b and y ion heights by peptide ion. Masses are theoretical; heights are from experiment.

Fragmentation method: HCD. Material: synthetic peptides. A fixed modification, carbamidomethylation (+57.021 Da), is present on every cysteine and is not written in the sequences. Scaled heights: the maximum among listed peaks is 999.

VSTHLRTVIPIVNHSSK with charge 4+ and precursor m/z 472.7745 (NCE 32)
- mz 147.113 abund 161 y1
- mz 161.092 abund 41 y3^2
- mz 187.108 abund 151 b2
- mz 229.622 abund 63 y4^2
- mz 234.145 abund 72 y2
- mz 286.643 abund 63 y5^2
- mz 294.500 abund 21 y8^3
- mz 321.177 abund 185 y3
- mz 336.177 abund 92 y6^2
- mz 347.703 abund 42 b6^2
- mz 368.889 abund 19 b10^3
- mz 392.719 abund 21 y7^2
- mz 398.227 abund 720 b7^2
- mz 441.246 abund 984 y8^2
- mz 447.761 abund 410 b8^2
- mz 450.933 abund 24 y12^3
- mz 458.236 abund 228 y4
- mz 488.628 abund 23 y13^3
- mz 497.788 abund 56 y9^2
- mz 504.303 abund 869 b9^2
- mz 523.307 abund 19 b14^3
- mz 534.314 abund 135 y14^3
- mz 552.830 abund 295 b10^2
- mz 567.997 abund 112 y15^3
- mz 572.279 abund 431 y5
- mz 581.328 abund 26 b16^3
- mz 597.008 abund 229 y16^3
- mz 609.372 abund 121 b11^2
- mz 671.347 abund 624 y6
- mz 675.896 abund 29 y12^2
- mz 732.438 abund 122 y13^2
- mz 784.431 abund 215 y7
- mz 795.447 abund 358 b7
- mz 800.968 abund 67 y14^2
- mz 881.484 abund 999 y8
- mz 894.516 abund 93 b8
- mz 994.568 abund 44 y9
- mz 1007.600 abund 145 b9

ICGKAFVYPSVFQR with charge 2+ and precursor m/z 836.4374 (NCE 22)
- mz 175.119 abund 82 y1
- mz 274.122 abund 328 b2
- mz 303.178 abund 81 y2
- mz 331.143 abund 74 b3
- mz 450.246 abund 110 y3
- mz 459.238 abund 307 b4
- mz 530.276 abund 400 b5
- mz 671.369 abund 76 y11^2
- mz 677.344 abund 273 b6
- mz 699.880 abund 375 y12^2
- mz 733.399 abund 972 y6
- mz 776.412 abund 792 b7
- mz 779.895 abund 327 y13^2
- mz 896.462 abund 999 y7
- mz 939.476 abund 573 b8
- mz 995.531 abund 444 y8
- mz 1142.599 abund 687 y9
- mz 1213.636 abund 673 y10
- mz 1222.629 abund 75 b11
- mz 1398.753 abund 187 y12
- mz 1497.756 abund 107 b13

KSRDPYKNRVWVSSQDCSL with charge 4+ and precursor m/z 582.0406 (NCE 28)
- mz 132.102 abund 421 y1
- mz 219.134 abund 499 y2
- mz 244.135 abund 64 b4^2
- mz 374.193 abund 14 b6^2
- mz 379.165 abund 44 y3
- mz 438.240 abund 18 b7^2
- mz 477.593 abund 13 b11^3
- mz 487.262 abund 360 b4
- mz 510.616 abund 70 b12^3
- mz 539.627 abund 119 b13^3
- mz 568.637 abund 224 b14^3
- mz 573.312 abund 39 b9^2
- mz 611.324 abund 351 b15^3
- mz 622.847 abund 34 b10^2
- mz 649.666 abund 999 b16^3
- mz 703.009 abund 276 b17^3
- mz 704.009 abund 52 y17^3
- mz 715.886 abund 82 b11^2
- mz 732.020 abund 219 b18^3
- mz 733.020 abund 44 y18^3
- mz 765.420 abund 222 b12^2
- mz 808.936 abund 86 b13^2
- mz 852.452 abund 55 b14^2
- mz 916.482 abund 92 b15^2
- mz 973.995 abund 249 b16^2

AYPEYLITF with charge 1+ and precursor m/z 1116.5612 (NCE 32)
- mz 235.108 abund 177 b2
- mz 267.134 abund 242 y2
- mz 332.160 abund 84 b3
- mz 380.218 abund 41 y3
- mz 461.203 abund 707 b4
- mz 624.266 abund 651 b5
- mz 737.350 abund 999 b6
- mz 850.435 abund 116 b7
- mz 882.461 abund 148 y7

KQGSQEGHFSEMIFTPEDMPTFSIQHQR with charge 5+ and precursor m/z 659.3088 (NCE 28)
- mz 175.119 abund 227 y1
- mz 303.178 abund 113 y2
- mz 426.702 abund 92 b8^2
- mz 440.236 abund 182 y3
- mz 458.243 abund 41 y7^2
- mz 500.236 abund 139 b9^2
- mz 529.252 abund 514 y13^3
- mz 543.752 abund 71 b10^2
- mz 557.294 abund 441 y9^2
- mz 568.295 abund 221 y4
- mz 569.931 abund 85 b15^3
- mz 608.273 abund 676 b11^2
- mz 622.814 abund 143 y10^2
- mz 673.793 abund 999 b12^2
- mz 680.327 abund 156 y11^2
- mz 681.379 abund 135 y5
- mz 715.337 abund 58 b7
- mz 730.335 abund 653 b13^2
- mz 736.347 abund 66 y18^3
- mz 744.849 abund 149 y12^2
- mz 768.411 abund 281 y6
- mz 793.375 abund 825 y13^2
- mz 803.870 abund 243 b14^2
- mz 843.899 abund 135 y14^2
- mz 915.480 abund 147 y7
- mz 1016.527 abund 107 y8
- mz 1113.580 abund 454 y9
- mz 1244.620 abund 41 y10

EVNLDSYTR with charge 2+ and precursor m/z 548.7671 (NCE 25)
- mz 175.119 abund 36 y1
- mz 229.118 abund 170 b2
- mz 276.167 abund 102 y2
- mz 343.161 abund 182 b3
- mz 434.712 abund 88 y7^2
- mz 439.230 abund 120 y3
- mz 456.245 abund 12 b4
- mz 526.262 abund 411 y4
- mz 641.289 abund 999 y5
- mz 754.373 abund 277 y6
- mz 868.416 abund 726 y7

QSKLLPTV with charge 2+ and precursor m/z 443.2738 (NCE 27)
- mz 118.086 abund 568 y1
- mz 216.098 abund 52 b2
- mz 219.134 abund 367 y2
- mz 285.684 abund 15 b5^2
- mz 316.187 abund 999 y3
- mz 334.211 abund 155 b6^2
- mz 344.193 abund 27 b3
- mz 384.734 abund 210 b7^2
- mz 429.271 abund 71 y4
- mz 457.277 abund 122 b4
- mz 570.361 abund 501 b5
- mz 667.414 abund 55 b6
- mz 670.450 abund 87 y6
- mz 757.482 abund 133 y7
- mz 768.461 abund 256 b7

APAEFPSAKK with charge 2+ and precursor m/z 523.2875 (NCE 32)
- mz 147.113 abund 93 y1
- mz 169.097 abund 339 b2
- mz 240.134 abund 91 b3
- mz 265.668 abund 3 y5^2
- mz 275.208 abund 53 y2
- mz 339.203 abund 15 y6^2
- mz 346.245 abund 20 y3
- mz 369.177 abund 98 b4
- mz 433.277 abund 22 y4
- mz 439.243 abund 38 y8^2
- mz 487.769 abund 999 y9^2
- mz 516.245 abund 43 b5
- mz 530.330 abund 338 y5
- mz 613.298 abund 4 b6
- mz 677.398 abund 238 y6
- mz 700.330 abund 25 b7
- mz 771.367 abund 20 b8
- mz 806.441 abund 242 y7
- mz 877.478 abund 481 y8
- mz 899.462 abund 14 b9
- mz 974.531 abund 51 y9

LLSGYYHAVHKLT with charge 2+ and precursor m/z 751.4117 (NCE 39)
- mz 120.066 abund 60 y1
- mz 227.175 abund 999 b2
- mz 233.150 abund 145 y2
- mz 314.207 abund 95 b3
- mz 334.708 abund 69 y6^2
- mz 361.245 abund 777 y3
- mz 371.229 abund 82 b4
- mz 498.303 abund 366 y4
- mz 534.292 abund 46 b5
- mz 597.372 abund 78 y5
- mz 635.341 abund 53 b11^2
- mz 638.328 abund 49 y11^2
- mz 668.409 abund 433 y6
- mz 697.356 abund 50 b6
- mz 805.468 abund 180 y7
- mz 834.414 abund 170 b7
- mz 905.452 abund 240 b8
- mz 968.531 abund 100 y8
- mz 1004.520 abund 116 b9
- mz 1188.616 abund 44 y10
- mz 1275.648 abund 177 y11